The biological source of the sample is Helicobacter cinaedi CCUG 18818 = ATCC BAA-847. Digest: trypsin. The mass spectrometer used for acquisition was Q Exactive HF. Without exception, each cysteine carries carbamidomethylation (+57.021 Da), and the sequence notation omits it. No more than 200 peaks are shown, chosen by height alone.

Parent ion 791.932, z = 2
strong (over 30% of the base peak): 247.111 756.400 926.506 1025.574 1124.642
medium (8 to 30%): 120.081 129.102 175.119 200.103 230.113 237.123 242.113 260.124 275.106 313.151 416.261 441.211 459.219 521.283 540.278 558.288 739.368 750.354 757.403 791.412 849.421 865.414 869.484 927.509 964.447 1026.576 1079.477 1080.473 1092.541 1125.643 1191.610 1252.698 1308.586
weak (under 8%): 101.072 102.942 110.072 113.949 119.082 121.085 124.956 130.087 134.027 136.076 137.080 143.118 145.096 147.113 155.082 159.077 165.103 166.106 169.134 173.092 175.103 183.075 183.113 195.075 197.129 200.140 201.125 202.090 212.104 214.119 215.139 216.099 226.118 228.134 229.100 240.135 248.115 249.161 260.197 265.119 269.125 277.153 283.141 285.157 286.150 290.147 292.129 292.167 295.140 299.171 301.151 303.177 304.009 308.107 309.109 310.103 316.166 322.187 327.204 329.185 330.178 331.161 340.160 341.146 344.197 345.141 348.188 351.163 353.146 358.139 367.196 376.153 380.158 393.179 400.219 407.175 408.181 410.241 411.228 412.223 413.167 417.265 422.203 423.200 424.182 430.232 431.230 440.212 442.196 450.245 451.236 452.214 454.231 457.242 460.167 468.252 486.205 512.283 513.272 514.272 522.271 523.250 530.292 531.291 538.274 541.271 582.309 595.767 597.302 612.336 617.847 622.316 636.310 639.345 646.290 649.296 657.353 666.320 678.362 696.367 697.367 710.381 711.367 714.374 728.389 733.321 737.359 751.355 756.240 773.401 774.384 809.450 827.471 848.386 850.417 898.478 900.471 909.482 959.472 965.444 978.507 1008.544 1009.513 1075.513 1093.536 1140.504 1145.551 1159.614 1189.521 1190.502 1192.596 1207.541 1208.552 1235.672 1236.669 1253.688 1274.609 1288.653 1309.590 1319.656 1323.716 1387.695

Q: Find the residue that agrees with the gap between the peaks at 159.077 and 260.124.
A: The peaks are 101.047 apart, matching threonine (T) with residue mass 101.048.

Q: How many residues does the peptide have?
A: It has 15 residues.

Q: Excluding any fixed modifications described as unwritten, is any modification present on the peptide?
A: No, there is none to report.

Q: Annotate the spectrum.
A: y1 +R 175.12 | y2 +Q 303.18 | y3 +I 416.26 | y4 +D 531.29 | y6 +PQ 756.40 | y7 +I 869.48 | y8 +G 926.51 | y9 +V 1025.57 | y10 +V 1124.64 | y11 +Q 1252.70 | b2 +TG 159.08 | b3 +T 260.12 | b4 +A 331.16 | b5 +Q 459.22 | b6 +V 558.29 | b7 +V 657.35 | b8 +G 714.37 | y2-NH3 286.15 | y6-NH3 739.37 | y8-NH3 909.48 | y9-NH3 1008.54 | y11-NH3 1235.67 | y11-H2O(2+) 617.85 | b3-H2O 242.11 | b4-H2O 313.15 | b5-H2O 441.21 | b5-NH3 442.20 | b6-H2O 540.28 | b7-H2O 639.35 | b8-H2O 696.37 | b9-H2O 809.45 | a6 530.29 | int. TA-CO 145.10 | int. TA-H2O 155.08 | int. TA 173.09 | int. AQ 200.10 | int. QV-CO 200.14 | int. GTA-H2O 212.10 | int. PQ 226.12 | int. QV 228.13 | int. GTA 230.11 | int. TAQ-H2O 283.14 | int. AQV 299.17 | int. TAQ 301.15 | int. QVV 327.20 | int. PQD 341.15 | int. TAQV 400.22 | int. IPQD 454.23 | imm. Q 101.07 | y3 iso1 417.27 | b8-H2O iso1 697.37 | y6 iso1 757.40 | y8 iso1 927.51 | y9 iso1 1026.58 | y10 iso1 1125.64 | y11-NH3 iso1 1236.67

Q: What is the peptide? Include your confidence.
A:
1. TGTAQVVGIPQDIQR [firm, 99%]
Another precursor seems to contribute: TYQVNIQAQSEFR, 2+, precursor 792.40. Ions: b2 265.12 | y2 322.19 | b3 393.18 | y5 666.32 | y6 737.36 | y7 865.41 | y9 1092.54 | y10 1191.61